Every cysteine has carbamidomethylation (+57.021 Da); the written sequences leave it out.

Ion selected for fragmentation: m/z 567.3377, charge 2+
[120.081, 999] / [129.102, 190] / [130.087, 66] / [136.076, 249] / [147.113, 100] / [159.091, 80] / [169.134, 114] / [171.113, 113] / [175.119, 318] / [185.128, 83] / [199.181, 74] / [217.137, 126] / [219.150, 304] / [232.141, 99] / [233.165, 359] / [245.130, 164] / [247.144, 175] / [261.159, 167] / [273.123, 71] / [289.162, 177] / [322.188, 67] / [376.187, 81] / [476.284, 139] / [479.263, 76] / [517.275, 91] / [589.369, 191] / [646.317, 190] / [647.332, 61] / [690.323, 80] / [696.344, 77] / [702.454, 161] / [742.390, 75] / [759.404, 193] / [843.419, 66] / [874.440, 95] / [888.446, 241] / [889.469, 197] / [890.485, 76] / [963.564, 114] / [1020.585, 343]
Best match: IGGGFLISTLR
Assignment confidence: 0.99
Mods: none | Calculated mass: 1132.6604 Da | Error: +0.4 ppm | Share of listed intensity explained: 36% | Source protein: Ubiquitin conjugation factor E4 A (A0A8R2QUK8) | Residues: 918-928 | Stretches of unproven order: G3-F5, S8-L10
Assigned peaks:
175.119	y1 +R
476.284	y4 +STL
589.369	y5 +I
702.454	y6 +L
963.564	y9 +GGF
1020.585	y10 +G
171.113	b2 +IG
120.081	Imm-F

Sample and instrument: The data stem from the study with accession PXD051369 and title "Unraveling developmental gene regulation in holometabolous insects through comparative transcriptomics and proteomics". Sample source (organism): Bombyx mori. The sample: material: whole animal; time: egg, freshly laid (white); stage: egg. The peptides result from digestion with trypsin. Instrument: Orbitrap Exploris 480; fragmentation: HCD.